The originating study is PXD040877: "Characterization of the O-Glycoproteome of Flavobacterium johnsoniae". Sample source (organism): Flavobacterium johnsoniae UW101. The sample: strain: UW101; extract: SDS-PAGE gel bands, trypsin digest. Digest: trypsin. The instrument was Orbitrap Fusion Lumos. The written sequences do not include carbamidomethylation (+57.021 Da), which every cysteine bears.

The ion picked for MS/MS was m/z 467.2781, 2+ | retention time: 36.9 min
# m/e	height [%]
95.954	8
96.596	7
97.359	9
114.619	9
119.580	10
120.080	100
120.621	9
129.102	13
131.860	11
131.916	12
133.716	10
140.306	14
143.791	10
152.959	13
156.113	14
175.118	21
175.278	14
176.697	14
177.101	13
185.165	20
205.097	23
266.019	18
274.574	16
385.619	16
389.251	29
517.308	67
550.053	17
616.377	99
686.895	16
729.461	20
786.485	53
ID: FGLVQITR (secure)
PTMs: none; Mass error: -2.9 ppm; Explained intensity: 60%; Bonds covered: 6 of 7; Precursor neutral mass: 932.542 Da; Order taken from the database: I6-T7
Fragment assignments:
* 120.080 = F immonium
* 616.377 = y5
* 517.308 = y4
* 786.485 = y7
* 389.251 = y3
* 205.097 = b2
* 175.118 = y1
* 729.461 = y6
* 177.101 = a2